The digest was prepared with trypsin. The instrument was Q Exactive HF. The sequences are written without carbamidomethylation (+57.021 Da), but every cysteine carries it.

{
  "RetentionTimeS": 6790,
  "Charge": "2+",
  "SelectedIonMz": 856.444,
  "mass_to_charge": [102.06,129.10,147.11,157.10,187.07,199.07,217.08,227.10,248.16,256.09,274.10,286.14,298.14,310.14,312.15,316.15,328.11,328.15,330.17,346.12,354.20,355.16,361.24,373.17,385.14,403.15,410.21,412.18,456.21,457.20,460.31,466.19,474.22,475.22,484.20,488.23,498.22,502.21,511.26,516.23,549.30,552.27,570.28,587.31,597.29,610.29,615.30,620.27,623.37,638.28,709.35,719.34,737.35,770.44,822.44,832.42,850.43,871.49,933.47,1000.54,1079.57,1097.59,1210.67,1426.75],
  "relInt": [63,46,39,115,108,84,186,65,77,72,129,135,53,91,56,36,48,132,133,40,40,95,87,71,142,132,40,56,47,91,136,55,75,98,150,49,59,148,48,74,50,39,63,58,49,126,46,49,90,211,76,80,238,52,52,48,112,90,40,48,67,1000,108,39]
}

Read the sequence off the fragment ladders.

The precursor at m/z 856.444 with charge 2+ has a neutral mass of 1710.873 Da.

Reading from the C-terminal end, the y series starts at water plus a proton (19.018):
y1 147.11: +128.09 = K
y2 248.16: +101.05 = T
y3 361.24: +113.08 = L/I
y4 460.31: +99.07 = V
y5 623.37: +163.06 = Y
y6 770.44: +147.07 = F
y7 871.49: +101.05 = T
y8 1000.54: +129.05 = E
y9 1097.59: +97.05 = P
y10 1210.67: +113.08 = L/I
y12 1426.75: +216.08 = possibly D + T, or E + S
What remains between the final y ion and the whole peptide (MH+)? 285.13 = possibly E + R, or V + W

Reading from the N-terminal end, the b series starts at a proton (1.007):
b? 157.10: +156.09 = possibly R, or G + V
b? 286.14: +129.04 = E
b? 373.17: +87.03 = S
b? 502.21: +129.04 = E
b? 615.30: +113.09 = L/I

Sequence with mass gaps: [156.09]ESELPETFYVLTK. Leu and Ile weigh the same, so both are written L.

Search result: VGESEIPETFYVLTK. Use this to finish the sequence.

VG weighs 156.090, for the gap of 156.09.
Peptide mass: 1710.872 Da (calculated).

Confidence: 99%
What each peak is: 147.11 = y1, 248.16 = y2, 361.24 = y3, 460.31 = y4, 623.37 = y5, 770.44 = y6, 871.49 = y7, 1000.54 = y8, 1097.59 = y9, 549.30 = y9^2+, 1210.67 = y10, 1426.75 = y12, 157.10 = b2, 286.14 = b3, 373.17 = b4, 502.21 = b5, 615.30 = b6, 1079.57 = y9-H2O, 355.16 = b4-H2O, 484.20 = b5-H2O, 597.29 = b6-H2O, 129.10 = a2, 474.22 = a5, 587.31 = a6, 187.07 = int(GE), 199.07 = int(ES-H2O), 217.08 = int(ES), 227.10 = int(PE), 256.09 = int(GES-H2O), 274.10 = int(GES), 310.14 = int(PET-H2O), 312.15 = int(SEI-H2O), 328.11 = int(ESE-H2O), 328.15 = int(PET), 330.17 = int(SEI), 346.12 = int(ESE), 403.15 = int(GESE), 410.21 = int(FYV), 412.18 = int(TFY), 475.22 = int(PETF), 511.26 = int(TFYV), 638.28 = int(PETFY), 737.35 = int(PETFYV), 102.06 = imm. E